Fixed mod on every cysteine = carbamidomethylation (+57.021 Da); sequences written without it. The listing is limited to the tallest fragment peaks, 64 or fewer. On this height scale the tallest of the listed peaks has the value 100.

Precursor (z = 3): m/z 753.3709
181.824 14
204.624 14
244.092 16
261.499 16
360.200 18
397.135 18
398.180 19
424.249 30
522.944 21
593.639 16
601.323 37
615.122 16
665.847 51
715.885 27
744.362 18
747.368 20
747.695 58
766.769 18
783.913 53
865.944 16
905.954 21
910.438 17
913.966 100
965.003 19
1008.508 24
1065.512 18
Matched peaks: 244.09 b2, 360.20 y6^2+, 398.18 internal PYH, 424.25 y7^2+, 601.32 y10^2+, 665.85 y11^2+, 747.37 precursor-H2O^3+, 747.70 precursor-NH3^3+, 783.91 y13^2+, 913.97 y15^2+, 1065.51 y18^2+
Match: QDSTPYHVEPQEKPAYRGR, probability 90%
PTMs: none
Elemental formula: C98H148N30O32
Precursor error: +1.5 ppm
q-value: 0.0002
Residues the ladder does not order: S3-T4, P5-Y6, H7-V8, P10-E12, P14-R19

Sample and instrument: Organisms in this study: Leishmania tarentolae and Trypanosoma cruzi cruzi. The sample was digested using trypsin. The instrument was Q Exactive.